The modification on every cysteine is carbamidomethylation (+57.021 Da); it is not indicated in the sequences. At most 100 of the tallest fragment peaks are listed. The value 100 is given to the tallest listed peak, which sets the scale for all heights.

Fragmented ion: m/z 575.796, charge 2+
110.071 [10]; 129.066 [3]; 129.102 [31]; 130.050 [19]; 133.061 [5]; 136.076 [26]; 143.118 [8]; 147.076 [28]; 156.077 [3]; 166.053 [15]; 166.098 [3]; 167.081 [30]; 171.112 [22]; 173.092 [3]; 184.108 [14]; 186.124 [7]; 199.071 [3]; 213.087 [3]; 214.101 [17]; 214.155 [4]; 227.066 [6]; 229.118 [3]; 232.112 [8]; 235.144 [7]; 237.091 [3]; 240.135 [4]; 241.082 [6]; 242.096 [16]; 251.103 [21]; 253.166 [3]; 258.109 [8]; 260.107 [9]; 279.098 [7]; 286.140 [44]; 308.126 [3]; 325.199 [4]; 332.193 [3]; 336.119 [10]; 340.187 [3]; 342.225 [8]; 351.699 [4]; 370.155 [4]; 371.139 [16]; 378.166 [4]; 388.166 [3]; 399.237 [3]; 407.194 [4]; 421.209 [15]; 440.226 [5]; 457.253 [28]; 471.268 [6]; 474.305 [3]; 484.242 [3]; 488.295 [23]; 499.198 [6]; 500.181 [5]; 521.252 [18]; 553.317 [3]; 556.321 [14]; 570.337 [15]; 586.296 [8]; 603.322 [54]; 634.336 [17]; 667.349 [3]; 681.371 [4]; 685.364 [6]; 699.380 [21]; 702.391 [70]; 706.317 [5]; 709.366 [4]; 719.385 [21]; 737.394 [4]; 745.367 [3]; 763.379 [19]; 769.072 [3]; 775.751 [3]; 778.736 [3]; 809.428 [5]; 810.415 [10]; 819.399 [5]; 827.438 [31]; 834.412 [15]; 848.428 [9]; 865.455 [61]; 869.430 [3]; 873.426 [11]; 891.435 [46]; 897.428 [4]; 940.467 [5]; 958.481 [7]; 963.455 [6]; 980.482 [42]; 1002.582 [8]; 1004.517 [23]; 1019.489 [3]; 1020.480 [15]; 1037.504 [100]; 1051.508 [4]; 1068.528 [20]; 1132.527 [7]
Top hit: LGDYVDRGKQ [very strong, 99%]
Bond coverage: 8 of 9
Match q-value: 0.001
Stretches of unproven order: G8-K9
Marked peaks:
  129.066 y1-H2O
  130.050 y1-NH3
  136.076 Imm-Y
  143.118 a2
  147.076 y1
  171.112 b2
  186.124 internal GK
  251.103 internal DY-CO
  279.098 internal DY
  286.140 b3
  332.193 y3
  336.119 internal GDY
  342.225 internal RGK
  351.699 y6²⁺
  378.166 internal DYV
  457.253 internal DRGK
  471.268 y4-NH3
  488.295 y4
  586.296 y5-NH3
  603.322 y5
  685.364 y6-NH3
  702.391 y6
  819.399 b7
  848.428 y7-NH3
  865.455 y7
  963.455 y8-NH3
  980.482 y8
  1004.517 b9
  1019.489 y9-H2O
  1020.480 y9-NH3
  1037.504 y9

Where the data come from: This sample is of Caenorhabditis elegans origin. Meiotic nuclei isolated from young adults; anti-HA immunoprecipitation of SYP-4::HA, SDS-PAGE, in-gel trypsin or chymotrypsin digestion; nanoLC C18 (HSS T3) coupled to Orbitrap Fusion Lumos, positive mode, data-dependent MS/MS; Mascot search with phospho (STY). Recorded for this sample: strain: syp-4::ha(ie29); gfp::cosa-1(meIs8); genotype: HA-tagged SYP-4, GFP-tagged COSA-1; material: meiotic nuclei from germline; time: young adult (48 hours after L1); medium: peptone-enriched nematode growth medium with E. coli OP50; treatment: bait: anti-HA antibody (SYP-4::HA); extract: anti-HA immunoprecipitation, in-gel digestion. The protein sample was treated with chymotrypsin for digestion.